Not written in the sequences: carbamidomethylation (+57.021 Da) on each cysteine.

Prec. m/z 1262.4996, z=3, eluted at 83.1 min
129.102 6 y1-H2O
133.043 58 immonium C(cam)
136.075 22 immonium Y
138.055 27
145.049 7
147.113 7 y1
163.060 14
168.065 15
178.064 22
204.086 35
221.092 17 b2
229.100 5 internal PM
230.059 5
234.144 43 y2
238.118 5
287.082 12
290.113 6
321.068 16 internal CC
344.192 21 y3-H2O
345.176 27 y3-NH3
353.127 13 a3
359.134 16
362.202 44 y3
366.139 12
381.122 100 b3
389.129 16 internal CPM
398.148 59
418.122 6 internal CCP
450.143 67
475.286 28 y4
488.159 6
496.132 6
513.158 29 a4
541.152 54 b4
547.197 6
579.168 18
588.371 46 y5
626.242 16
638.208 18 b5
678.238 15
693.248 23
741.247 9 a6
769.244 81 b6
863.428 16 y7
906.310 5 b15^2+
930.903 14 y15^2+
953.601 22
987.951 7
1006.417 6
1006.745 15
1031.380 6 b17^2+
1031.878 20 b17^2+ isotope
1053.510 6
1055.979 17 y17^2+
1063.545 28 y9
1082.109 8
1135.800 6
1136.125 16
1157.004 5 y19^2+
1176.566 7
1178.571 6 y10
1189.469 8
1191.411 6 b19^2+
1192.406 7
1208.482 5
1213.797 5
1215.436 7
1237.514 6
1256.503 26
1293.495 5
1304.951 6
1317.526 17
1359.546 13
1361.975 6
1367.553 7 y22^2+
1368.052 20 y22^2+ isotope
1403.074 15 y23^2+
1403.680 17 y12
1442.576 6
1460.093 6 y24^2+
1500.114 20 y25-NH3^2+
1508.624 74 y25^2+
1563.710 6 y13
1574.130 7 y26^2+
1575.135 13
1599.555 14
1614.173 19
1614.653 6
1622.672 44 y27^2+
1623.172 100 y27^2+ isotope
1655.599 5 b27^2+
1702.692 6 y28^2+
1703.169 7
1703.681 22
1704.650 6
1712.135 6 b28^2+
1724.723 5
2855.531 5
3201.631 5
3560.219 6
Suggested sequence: YGCCPMPNATCCSDHLHCCPQDTVCDLIQSK at M+1, 0.90
Modified residues: only the fixed ones; From protein: Progranulin (GRN, P28799); Organism: Homo sapiens; Order not fixed by the main ion series: Y1-G2, T10-C12, S13-D14, P20-Q21, T23-V24, C25-D26

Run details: This one is from Homo sapiens. Conditions of this sample: method: strong cation exchange fractionation; extract: strong cation exchange peptide fraction; fraction: SCX fraction 5. The proteins underwent trypsin digestion. Fragmented by HCD.